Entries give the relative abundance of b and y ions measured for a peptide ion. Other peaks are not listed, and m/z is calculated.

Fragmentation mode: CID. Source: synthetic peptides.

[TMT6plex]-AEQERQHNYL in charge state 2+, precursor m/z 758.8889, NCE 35
301.207, 92 b1+
337.666, 10 y5++
409.208, 20 y3+
415.717, 41 y6++
430.250, 184 b2+
480.238, 31 y7++
544.268, 10 y8++
546.267, 122 y4+
554.788, 347 b7++
558.308, 92 b3+
608.789, 102 y9++
611.810, 999 b8++
674.326, 51 y5+
687.351, 296 b4+
693.342, 795 b9++
830.427, 184 y6+
843.452, 71 b5+
959.469, 41 y7+
971.511, 71 b6+
1087.528, 153 y8+
1108.570, 71 b7+
1216.571, 61 y9+

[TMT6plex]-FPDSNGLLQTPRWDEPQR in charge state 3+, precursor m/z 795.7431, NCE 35
377.239, 130 b1+
400.230, 250 y3+
529.273, 370 y4+
542.270, 10 y8++
589.318, 260 b3+
644.300, 20 y5+
656.823, 10 y10++
713.365, 10 y11++
769.907, 10 y12++
778.425, 30 b12++
830.379, 20 y6+
847.415, 60 b6+
871.465, 10 b13++
898.956, 500 y15++
928.978, 999 b14++
956.469, 20 y16++
960.499, 70 b7+
993.500, 430 b15++
1004.995, 470 y17++
1042.026, 10 b16++
1073.583, 30 b8+
1083.533, 10 y8+
1106.055, 120 b17++
1201.641, 20 b9+
1302.689, 20 b10+

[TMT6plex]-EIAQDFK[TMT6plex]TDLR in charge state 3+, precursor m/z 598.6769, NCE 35
175.119, 10 y1+
288.203, 519 y2+
359.213, 30 b1+
472.297, 30 b2+
504.278, 130 y4+
543.334, 20 b3+
645.877, 30 b7++
661.867, 10 y9++
671.393, 20 b4+
696.400, 20 b8++
718.409, 20 y10++
753.914, 999 b9++
786.419, 190 b5+
810.456, 50 b10++

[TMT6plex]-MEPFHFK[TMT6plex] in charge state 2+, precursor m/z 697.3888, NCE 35
361.211, 250 b1+
376.276, 609 y1+
436.220, 20 b5++
452.766, 50 y5++
490.253, 759 b2+
509.755, 110 b6++
523.344, 410 y2+
587.306, 220 b3+
660.403, 350 y3+
734.374, 210 b4+
807.471, 170 y4+
871.433, 240 b5+
904.524, 999 y5+
1018.502, 300 b6+
1033.567, 220 y6+

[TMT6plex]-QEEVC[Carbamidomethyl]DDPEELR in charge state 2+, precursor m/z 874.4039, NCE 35
288.203, 40 y2+
358.229, 20 b1+
417.246, 40 y3+
487.271, 40 b2+
616.314, 60 b3+
643.341, 999 y5+
715.382, 60 b4+
758.368, 150 y6+
990.440, 220 b6+
1033.426, 30 y8+
1105.467, 879 b7+
1132.494, 20 y9+
1261.536, 30 y10+
1331.562, 20 b9+
1390.579, 20 y11+
1460.605, 40 b10+
1573.689, 20 b11+

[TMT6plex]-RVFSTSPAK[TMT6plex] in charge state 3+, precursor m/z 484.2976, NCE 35
193.639, 40 b1++
243.174, 30 b2++
272.686, 549 y3++
316.202, 90 y4++
360.224, 100 b4++
366.726, 20 y5++
376.276, 480 y1+
386.271, 50 b1+
410.242, 40 y6++
410.748, 190 b5++
447.313, 519 y2+
454.264, 470 b6++
502.790, 50 b7++
533.311, 10 y8++
538.309, 80 b8++
544.366, 999 y3+
631.398, 210 y4+
632.408, 100 b3+
719.440, 10 b4+
732.445, 50 y5+
819.477, 30 y6+
820.488, 60 b5+
907.520, 90 b6+
1075.610, 10 b8+

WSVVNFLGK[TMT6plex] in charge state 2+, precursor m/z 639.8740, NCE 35
274.119, 30 b2+
347.228, 10 y4++
373.187, 60 b3+
376.276, 370 y1+
404.250, 10 y5++
433.297, 999 y2+
453.784, 50 y6++
472.255, 130 b4+
503.318, 60 y7++
546.381, 669 y3+
586.298, 160 b5+
693.450, 340 y4+
733.367, 120 b6+
807.493, 509 y5+
846.451, 170 b7+
903.472, 60 b8+
906.561, 250 y6+
1005.629, 50 y7+
1092.661, 10 y8+